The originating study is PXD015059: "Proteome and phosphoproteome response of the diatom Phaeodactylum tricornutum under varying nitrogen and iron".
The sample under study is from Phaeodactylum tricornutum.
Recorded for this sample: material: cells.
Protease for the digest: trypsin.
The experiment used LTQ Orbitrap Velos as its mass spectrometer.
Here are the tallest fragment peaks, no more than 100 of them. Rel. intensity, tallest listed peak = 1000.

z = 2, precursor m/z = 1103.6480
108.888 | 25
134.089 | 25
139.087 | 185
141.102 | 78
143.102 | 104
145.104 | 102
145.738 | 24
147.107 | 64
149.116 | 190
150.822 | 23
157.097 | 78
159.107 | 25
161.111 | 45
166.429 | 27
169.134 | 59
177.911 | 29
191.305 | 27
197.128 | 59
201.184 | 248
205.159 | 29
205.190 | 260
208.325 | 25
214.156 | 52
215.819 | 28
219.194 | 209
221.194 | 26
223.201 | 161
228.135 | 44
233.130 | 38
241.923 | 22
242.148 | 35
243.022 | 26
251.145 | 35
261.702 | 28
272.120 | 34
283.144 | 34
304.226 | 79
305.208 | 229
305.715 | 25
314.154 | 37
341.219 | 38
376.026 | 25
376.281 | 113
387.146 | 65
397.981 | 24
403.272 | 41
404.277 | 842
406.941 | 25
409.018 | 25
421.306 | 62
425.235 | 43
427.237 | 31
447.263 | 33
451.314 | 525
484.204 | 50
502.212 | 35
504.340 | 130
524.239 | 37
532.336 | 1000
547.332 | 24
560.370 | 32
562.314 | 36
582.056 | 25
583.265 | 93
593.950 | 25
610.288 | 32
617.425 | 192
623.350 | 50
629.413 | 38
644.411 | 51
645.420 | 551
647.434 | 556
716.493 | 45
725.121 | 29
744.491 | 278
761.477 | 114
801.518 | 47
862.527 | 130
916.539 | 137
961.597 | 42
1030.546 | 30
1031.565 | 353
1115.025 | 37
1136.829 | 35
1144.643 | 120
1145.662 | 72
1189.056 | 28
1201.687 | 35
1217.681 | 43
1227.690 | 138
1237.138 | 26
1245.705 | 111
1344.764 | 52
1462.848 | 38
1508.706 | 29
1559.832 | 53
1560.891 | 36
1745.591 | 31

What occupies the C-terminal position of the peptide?
Lysine [K].

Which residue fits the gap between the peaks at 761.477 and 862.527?
It works out to 101.050, which fits threonine (T) (residue mass 101.048).

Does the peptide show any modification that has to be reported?
Yes, the peptide carries an iTRAQ 8-plex tag on the N-terminus and an iTRAQ 8-plex tag on K15.

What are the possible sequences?
[iTRAQ8plex]-VQIVGDDLTVTNPVK[iTRAQ8plex]
Match confidence: high

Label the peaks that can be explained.
451.314: y1, 647.434: y3, 761.477: y4, 862.527: y5, 961.597: y6, 404.277: b1, 532.336: b2, 645.420: b3, 744.491: b4, 801.518: b5, 916.539: b6, 1031.565: b7, 1144.643: b8, 1245.705: b9, 1344.764: b10, 1559.832: b12, 1227.690: b9-H2O, 376.281: a1, 504.340: a2, 617.425: a3, 716.493: a4, 157.097: internal VG, 169.134: internal PV-CO, 197.128: internal PV, 214.156: internal QI-CO, 242.148: internal QI, 341.219: internal QIV, 387.146: internal VGDD

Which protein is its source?
phosphopyruvate hydratase (PHATRDRAFT_bd1572, B7S3N7), residues 342 to 356 (shared; other genes: 1).

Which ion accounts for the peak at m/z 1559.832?
Peak m/z 1559.832 -> b12: the first 12 residues (VQIVGDDLTVTN), charge 1+.